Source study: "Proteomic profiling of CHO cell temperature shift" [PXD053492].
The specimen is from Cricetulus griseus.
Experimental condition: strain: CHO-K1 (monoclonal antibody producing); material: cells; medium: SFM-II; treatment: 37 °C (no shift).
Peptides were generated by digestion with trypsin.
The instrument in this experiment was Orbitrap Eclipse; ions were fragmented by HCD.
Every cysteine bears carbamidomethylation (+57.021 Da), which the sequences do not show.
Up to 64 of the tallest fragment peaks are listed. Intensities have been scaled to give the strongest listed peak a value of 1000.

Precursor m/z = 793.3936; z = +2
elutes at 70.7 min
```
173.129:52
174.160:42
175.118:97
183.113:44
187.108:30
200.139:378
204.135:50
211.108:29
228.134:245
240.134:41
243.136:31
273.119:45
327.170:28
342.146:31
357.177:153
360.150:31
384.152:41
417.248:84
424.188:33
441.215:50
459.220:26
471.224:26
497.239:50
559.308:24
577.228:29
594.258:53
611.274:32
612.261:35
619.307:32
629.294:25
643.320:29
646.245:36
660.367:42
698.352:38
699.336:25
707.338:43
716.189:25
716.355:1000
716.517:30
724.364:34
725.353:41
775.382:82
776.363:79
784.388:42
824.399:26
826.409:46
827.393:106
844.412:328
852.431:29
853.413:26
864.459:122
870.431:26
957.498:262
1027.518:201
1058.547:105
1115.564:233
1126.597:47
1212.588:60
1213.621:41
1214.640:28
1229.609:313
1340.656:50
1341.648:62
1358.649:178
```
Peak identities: {"175.118": "y1", "200.139": "a2", "211.108": "b2-NH3", "228.134": "b2", "243.136": "int LE", "273.119": "int NGT", "357.177": "b3", "417.248": "y3", "471.224": "b4", "611.274": "b6-H2O", "612.261": "b6-NH3", "619.307": "y5", "629.294": "b6", "698.352": "y6-H2O", "699.336": "y6-NH3", "716.355": "y6", "724.364": "b7-H2O", "725.353": "b7-NH3", "784.388": "precursor-H2O²⁺", "826.409": "y7-H2O", "827.393": "y7-NH3", "844.412": "y7", "852.431": "b8-H2O", "853.413": "b8-NH3", "870.431": "b8", "957.498": "y8", "1058.547": "y9", "1115.564": "y10", "1212.588": "y11-NH3", "1229.609": "y11", "1340.656": "y12-H2O", "1341.648": "y12-H2O isotope", "1358.649": "y12"}
Best hit: NLENGTLQPSDLER
ID confidence: 99%
Modified residues: none | Monoisotopic mass: 1584.7744 Da | Explained intensity: 74% | Species: Cricetulus griseus | Residues whose order the peaks leave open: N1-L2, S10-D11, L12-E13